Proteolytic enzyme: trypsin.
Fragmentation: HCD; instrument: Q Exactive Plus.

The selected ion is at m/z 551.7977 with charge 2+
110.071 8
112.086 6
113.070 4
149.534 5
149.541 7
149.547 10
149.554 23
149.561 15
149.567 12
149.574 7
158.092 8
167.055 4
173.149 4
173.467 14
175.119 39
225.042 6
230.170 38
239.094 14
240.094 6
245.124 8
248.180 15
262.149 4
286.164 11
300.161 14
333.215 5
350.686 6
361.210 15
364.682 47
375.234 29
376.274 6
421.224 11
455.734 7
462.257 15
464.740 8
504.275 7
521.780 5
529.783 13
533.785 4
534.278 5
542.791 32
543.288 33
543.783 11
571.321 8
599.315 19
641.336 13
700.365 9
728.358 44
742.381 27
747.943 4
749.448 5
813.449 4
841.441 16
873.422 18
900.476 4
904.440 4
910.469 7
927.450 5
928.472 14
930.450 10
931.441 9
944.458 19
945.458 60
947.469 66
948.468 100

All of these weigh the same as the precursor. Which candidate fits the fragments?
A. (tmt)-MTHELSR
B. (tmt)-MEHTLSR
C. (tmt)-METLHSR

(tmt)-MTHELSR (A). Compare the matched b and y ions: 15 for A, 11 for B and 8 for C.

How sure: confident, 99%
Matched peaks: {"110.07": "imm(H)", "112.09": "imm(R-NH3)", "158.09": "y_1-NH3", "175.12": "y_1", "230.17": "whole tag", "245.12": "y_2-NH3", "262.15": "y_2", "333.22": "a_1", "361.21": "b_1", "364.68": "b_4(2+)", "375.23": "y_3", "421.22": "b_5(2+)", "455.73": "b_6-H2O(2+)", "462.26": "b_2", "464.74": "b_6(2+)", "504.28": "y_4", "542.79": "precursor-H2O(2+)", "543.29": "precursor-NH3(2+)", "571.32": "a_3", "599.32": "b_3", "641.34": "y_5", "700.37": "a_4", "728.36": "b_4", "742.38": "y_6", "813.45": "a_5", "841.44": "b_5", "900.48": "a_6", "910.47": "b_6-H2O", "928.47": "b_6"}